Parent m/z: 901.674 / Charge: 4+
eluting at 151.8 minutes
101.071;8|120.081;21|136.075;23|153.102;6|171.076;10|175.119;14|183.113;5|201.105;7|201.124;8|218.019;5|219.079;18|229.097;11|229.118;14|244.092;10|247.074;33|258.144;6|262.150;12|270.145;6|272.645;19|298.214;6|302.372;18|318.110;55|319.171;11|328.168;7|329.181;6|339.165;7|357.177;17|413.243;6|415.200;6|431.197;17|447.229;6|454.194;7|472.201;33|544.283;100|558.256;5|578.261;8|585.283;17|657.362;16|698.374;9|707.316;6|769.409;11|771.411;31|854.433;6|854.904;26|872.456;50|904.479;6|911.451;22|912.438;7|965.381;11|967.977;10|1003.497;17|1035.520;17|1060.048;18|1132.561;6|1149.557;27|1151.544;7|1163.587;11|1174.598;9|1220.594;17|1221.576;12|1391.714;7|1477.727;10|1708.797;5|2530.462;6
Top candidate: N(deam)MALFEEEMDTSPMVSSLLSGLANYTNLPQGSR
Probability correct: 0.98
Other candidates: n/a
Chemical formula: C153H243N39O55S3; Theoretical neutral mass: 3602.6579 Da; Intensity explained: 62%; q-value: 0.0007; Neutral mass: 3602.667 Da; Residues whose order the peaks leave open: N1-M2, M9-L19, S20-L22
Fragment annotation:
m/z 175.119: y1
m/z 262.150: y2
m/z 319.171: y3
m/z 447.229: y4
m/z 544.283: y5
m/z 272.645: y5^2
m/z 657.362: y6
m/z 329.181: y6^2
m/z 771.411: y7
m/z 872.456: y8
m/z 1035.520: y9
m/z 1149.557: y10
m/z 1220.594: y11
m/z 1477.727: y14
m/z 247.074: b2
m/z 318.110: b3
m/z 431.197: b4
m/z 578.261: b5
m/z 965.381: b8
m/z 854.433: y8-18
m/z 219.079: a2
m/z 183.113: int SL-18
m/z 201.105: int PM-28
m/z 201.124: int SL
m/z 229.097: int PM
m/z 258.144: int LSG
m/z 328.168: int PMV
m/z 415.200: int SPMV
m/z 101.071: immonium Q
m/z 120.081: immonium F
m/z 136.075: immonium Y

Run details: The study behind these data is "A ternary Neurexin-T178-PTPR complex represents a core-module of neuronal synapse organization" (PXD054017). The study covers Mus musculus and Rattus norvegicus. The digesting enzyme was trypsin. Fragmentation technique: HCD.